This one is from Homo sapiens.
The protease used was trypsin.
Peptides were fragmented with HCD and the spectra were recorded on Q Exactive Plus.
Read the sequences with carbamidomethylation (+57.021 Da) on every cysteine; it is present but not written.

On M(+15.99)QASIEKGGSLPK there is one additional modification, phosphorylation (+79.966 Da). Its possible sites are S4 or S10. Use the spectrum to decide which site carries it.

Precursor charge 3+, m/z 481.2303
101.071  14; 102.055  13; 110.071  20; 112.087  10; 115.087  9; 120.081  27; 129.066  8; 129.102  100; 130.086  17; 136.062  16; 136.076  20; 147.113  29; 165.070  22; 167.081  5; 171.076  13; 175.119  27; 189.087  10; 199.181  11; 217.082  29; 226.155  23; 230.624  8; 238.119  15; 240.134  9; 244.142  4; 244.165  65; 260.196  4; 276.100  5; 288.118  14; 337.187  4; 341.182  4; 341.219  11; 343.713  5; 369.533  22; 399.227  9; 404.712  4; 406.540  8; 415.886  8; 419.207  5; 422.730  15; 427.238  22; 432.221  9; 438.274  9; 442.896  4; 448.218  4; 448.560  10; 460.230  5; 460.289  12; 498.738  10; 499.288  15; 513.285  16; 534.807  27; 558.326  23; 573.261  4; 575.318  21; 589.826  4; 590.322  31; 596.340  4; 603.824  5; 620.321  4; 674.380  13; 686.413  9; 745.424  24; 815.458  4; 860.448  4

The answer is S4, corresponding to M(+15.99)QAS(+79.97)IEKGGSLPK. It is S4, and not S10, that fits y(7)^2 at 343.713, y(6) at 558.326 and y(7) at 686.413.

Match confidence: 0.99
Peak assignments: 101.07: imm. Q | 102.06: imm. E | 129.10: y(1)-18 | 130.09: y(1)-17 | 147.11: y(1) | 226.16: y(2)-18 | 244.17: y(2) | 276.10: b(2) | 343.71: y(7)^2 | 399.23: y(8)-18^2 | 432.22: y(12)^3 | 499.29: y(10)-98^2 | 534.81: y(11)-98^2 | 558.33: y(6) | 686.41: y(7) | 815.46: y(8)